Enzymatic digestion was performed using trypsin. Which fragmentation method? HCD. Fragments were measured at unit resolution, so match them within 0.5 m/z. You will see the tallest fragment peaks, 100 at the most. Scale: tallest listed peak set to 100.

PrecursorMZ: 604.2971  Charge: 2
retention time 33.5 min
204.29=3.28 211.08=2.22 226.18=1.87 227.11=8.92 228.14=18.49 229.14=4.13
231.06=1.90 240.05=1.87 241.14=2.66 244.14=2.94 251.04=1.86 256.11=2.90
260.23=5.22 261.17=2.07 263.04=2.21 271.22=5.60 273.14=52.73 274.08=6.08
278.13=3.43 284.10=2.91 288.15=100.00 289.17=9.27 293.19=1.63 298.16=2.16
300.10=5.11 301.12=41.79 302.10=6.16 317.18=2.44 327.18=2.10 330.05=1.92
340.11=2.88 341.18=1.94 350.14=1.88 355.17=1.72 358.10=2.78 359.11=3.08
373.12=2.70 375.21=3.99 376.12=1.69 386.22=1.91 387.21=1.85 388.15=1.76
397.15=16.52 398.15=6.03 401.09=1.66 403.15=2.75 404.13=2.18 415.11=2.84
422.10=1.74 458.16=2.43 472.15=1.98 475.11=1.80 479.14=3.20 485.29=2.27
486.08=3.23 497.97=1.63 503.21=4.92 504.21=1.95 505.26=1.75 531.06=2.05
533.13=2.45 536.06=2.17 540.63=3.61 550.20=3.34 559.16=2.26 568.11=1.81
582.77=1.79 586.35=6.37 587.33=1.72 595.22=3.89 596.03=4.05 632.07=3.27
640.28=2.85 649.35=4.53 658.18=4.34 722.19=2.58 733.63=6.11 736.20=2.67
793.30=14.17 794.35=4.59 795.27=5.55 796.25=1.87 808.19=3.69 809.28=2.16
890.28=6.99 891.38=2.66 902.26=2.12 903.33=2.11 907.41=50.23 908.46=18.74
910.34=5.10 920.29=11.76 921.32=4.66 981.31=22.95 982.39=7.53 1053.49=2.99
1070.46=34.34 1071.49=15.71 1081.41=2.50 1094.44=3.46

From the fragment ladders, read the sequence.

The neutral mass calculated from the precursor m/z 604.2971 and charge 2+ is 1206.580 Da.

y series | from C-terminus | start H2O + H+ (19.018):
y2 288.15: +269.13 = possibly L/I + R (order not shown)
y3 403.15: +115.00 = D
y4 550.20: +147.05 = F
y5 649.35: +99.15 = V
y7 793.30: +143.95 = possibly G + S (order not shown)
y8 907.41: +114.11 = N
y9 1070.46: +163.05 = Y
From the final y ion to the whole peptide (MH+): 137.13 = H

Reading the b ions from the N-terminus, with a proton (1.007) as the start:
b2 301.12: +300.11 = possibly H + Y, or N + W (order not shown)
b3 415.11: +113.99 = N
b5 559.16: +144.05 = possibly G + S (order not shown)
b6 658.18: +99.02 = V
b8 920.29: +262.11 = possibly D + F, or D + M(+15.99), or M + M, or V + Y (order not shown)
End of the b ladder to MH+ - H2O: 269.29 = possibly L/I + R (order not shown)

Putting the steps together: HYN{144.05}VFD{269.13}. This is not a full sequence.

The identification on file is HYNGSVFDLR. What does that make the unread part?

GS accounts for the 144.05 gap (calc. 144.053).
LR accounts for the 269.13 gap (calc. 269.185).
Its calculated mass is 1206.578 Da, and the precursor gives 1206.580.

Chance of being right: 99%
Labelled peaks:
- 273.14: a2
- 288.15: y2
- 301.12: b2
- 397.15: b3-H2O
- 403.15: y3
- 415.11: b3
- 550.20: y4
- 559.16: b5
- 640.28: b6-H2O
- 649.35: y5
- 658.18: b6
- 793.30: y7
- 794.35: y7 isotope
- 902.26: b8-H2O
- 907.41: y8
- 908.46: y8 isotope
- 920.29: b8
- 921.32: b8 isotope
- 1053.49: y9-NH3
- 1070.46: y9
- 1071.49: y9 isotope